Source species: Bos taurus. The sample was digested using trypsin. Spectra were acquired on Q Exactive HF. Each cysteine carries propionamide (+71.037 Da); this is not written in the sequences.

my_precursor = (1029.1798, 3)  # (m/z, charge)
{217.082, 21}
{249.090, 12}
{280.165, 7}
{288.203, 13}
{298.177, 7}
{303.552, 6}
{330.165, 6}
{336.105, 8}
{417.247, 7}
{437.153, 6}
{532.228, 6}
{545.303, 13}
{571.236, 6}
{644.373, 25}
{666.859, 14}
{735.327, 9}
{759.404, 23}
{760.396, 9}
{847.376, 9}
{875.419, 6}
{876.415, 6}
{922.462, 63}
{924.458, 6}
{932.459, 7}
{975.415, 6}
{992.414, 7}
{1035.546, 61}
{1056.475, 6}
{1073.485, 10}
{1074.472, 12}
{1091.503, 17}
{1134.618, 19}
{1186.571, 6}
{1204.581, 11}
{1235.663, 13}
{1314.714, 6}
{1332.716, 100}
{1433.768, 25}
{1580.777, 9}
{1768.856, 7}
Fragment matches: y2 at 288.203 | y3 at 417.247 | y4 at 545.303 | y5 at 644.373 | y6 at 759.404 | y7 at 922.462 | y8 at 1035.546 | y9 at 1134.618 | y10 at 1235.663 | y11 at 1332.716 | y11(2+) at 666.859 | y12 at 1433.768 | y13 at 1580.777 | y15 at 1768.856 | b2 at 217.082 | b3 at 330.165 | b7 at 735.327 | b10 at 1091.503 | b11 at 1204.581 | y11-H2O at 1314.714 | y15-NH3(2+) at 876.415 | y16-H2O(2+) at 932.459 | b6-NH3 at 571.236 | b9-NH3 at 975.415 | b10-H2O at 1073.485 | b10-NH3 at 1074.472 | b11-H2O at 1186.571 | internal M[+15.9949]T at 249.090 | internal PTV-H2O at 280.165 | internal PTV at 298.177 | internal GMM[+15.9949] at 336.105 | internal GMM[+15.9949]T at 437.153
Top hit: SELSGNFEQVILGMM[+15.9949]TPTVLYDVQELR [0.60]; else SELSGNFEQVILGM[+15.9949]MTPTVLYDVQELR [0.35]
Protein match: Annexin A4 (ANXA4, P13214); Position in protein: 70-96; Observed mass: 3084.518 Da